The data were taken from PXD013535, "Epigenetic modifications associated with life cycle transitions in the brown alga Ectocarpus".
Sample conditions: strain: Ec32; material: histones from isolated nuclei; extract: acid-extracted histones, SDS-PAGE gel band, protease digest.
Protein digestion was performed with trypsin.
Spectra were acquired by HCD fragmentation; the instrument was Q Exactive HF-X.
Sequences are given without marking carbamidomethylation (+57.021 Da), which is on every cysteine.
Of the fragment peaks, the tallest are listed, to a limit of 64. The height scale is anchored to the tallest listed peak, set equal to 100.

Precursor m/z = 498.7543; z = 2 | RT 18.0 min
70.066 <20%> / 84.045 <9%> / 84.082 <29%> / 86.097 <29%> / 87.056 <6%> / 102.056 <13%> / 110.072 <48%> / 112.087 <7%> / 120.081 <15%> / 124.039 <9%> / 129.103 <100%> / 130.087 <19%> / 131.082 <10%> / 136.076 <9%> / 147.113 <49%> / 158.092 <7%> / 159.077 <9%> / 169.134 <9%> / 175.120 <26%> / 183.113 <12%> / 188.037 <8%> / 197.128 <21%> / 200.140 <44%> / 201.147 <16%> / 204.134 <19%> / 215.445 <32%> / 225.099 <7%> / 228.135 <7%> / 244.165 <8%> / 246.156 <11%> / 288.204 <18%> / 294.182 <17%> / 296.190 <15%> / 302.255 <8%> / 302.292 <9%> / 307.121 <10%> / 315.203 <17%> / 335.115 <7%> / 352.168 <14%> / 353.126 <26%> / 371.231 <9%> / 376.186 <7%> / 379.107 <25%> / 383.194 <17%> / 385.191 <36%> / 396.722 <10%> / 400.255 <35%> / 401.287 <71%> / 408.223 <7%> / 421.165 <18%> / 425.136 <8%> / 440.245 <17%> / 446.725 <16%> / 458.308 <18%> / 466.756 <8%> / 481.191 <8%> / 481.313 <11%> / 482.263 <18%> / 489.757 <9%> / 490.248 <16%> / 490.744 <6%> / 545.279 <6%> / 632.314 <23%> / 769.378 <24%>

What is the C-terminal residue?
That is lysine (K).

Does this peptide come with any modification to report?
No, none.

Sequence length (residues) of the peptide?
8 residues long.

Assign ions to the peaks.
84.082 Imm-K-17, 86.097 Imm-L/I, 87.056 a1, 110.072 Imm-H, 120.081 Imm-F, 129.103 y1-18, 130.087 y1-17, 147.113 y1, 200.140 a2, 228.135 b2, 294.182 y2, 352.168 b6^2, 376.186 y6-18^2, 385.191 y6^2, 408.223 y3, 489.757 parent-18^2, 490.248 parent-17^2, 545.279 y4, 632.314 y5, 769.378 y6

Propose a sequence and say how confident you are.
NLHSHNFK (confidence 99%)

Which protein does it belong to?
Similar to Stromal cell-derived factor 2 (SDF-2) (Partial) (Esi_0157_0049, D8LG55), residues 108 to 115.